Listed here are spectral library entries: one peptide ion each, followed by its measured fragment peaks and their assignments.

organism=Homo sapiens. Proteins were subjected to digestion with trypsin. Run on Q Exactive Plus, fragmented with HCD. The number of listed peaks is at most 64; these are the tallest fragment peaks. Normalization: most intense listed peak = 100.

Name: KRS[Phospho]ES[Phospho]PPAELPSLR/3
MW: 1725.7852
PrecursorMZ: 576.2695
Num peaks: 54
110.072 35
114.066 7
119.481 7
124.112 31
125.457 8
125.466 8
127.134 6
129.102 36
134.963 7
136.062 10
136.076 9
139.085 7
141.102 9 internal PA-CO
143.048 7
145.259 6
147.112 9
153.648 7
167.082 15 internal PS-H2O
169.096 8 internal PA
169.134 8
175.119 56 y1
181.061 7
185.092 14 internal PS
197.129 8
199.071 8
212.102 11
236.648 8 y4^2+
264.135 11
268.202 10
276.648 8
309.155 16
311.176 9
325.174 29
364.698 7
365.649 11
373.703 12
374.163 36 b6-H3PO4^2+
406.207 11
407.725 7
422.689 12 b7-H3PO4^2+
441.759 8 y8^2+
455.259 9 y4-NH3
472.289 100 y4
477.279 14
483.269 12 b4-H3PO4
552.286 15
585.370 29 y5
633.713 8
714.402 23 y6
726.687 9
764.344 9
785.453 27 y7
882.500 39 y8
1773.042 9
Confidence: 99%

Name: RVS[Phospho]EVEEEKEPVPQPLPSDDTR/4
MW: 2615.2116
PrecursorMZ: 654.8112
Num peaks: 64
110.072 5
115.087 27
129.102 6
138.055 8
140.011 5
159.076 7
167.081 5
169.133 8
175.119 14 y1
183.149 23 internal PL-CO
198.124 8 internal PQ-CO
211.144 6 internal PL
224.103 23
226.118 42 internal PQ
227.101 4 internal EP
228.098 6
256.177 5 b2
276.167 47 y2
325.194 4
326.074 5
345.656 15 y6^2+
391.193 7 y3
415.146 4 internal PSDD
454.268 5 internal KEPV
494.601 6
494.934 18
545.955 7
546.292 13
568.966 5
569.300 23
578.765 17
593.252 6 y5
616.354 5
628.847 5
647.818 5 b11-H3PO4^2+
648.279 14 b10^2+
651.281 7 b5
683.350 5
690.305 100 y6
696.805 9 b11^2+
697.354 17 b12-H3PO4^2+
711.847 6
732.343 10
741.394 13
741.896 30
745.395 7
746.338 49 b12^2+
760.833 7
769.903 6
770.408 12
780.328 6 b6
795.905 7
803.384 4 y7
809.907 12 b14-H3PO4^2+
818.431 6
818.934 22
824.388 7
844.904 7
858.897 17 b14^2+
882.460 5
900.441 34 y8
909.369 4 b7
940.435 6 b8-H3PO4
1038.410 9 b8
Confidence: 99%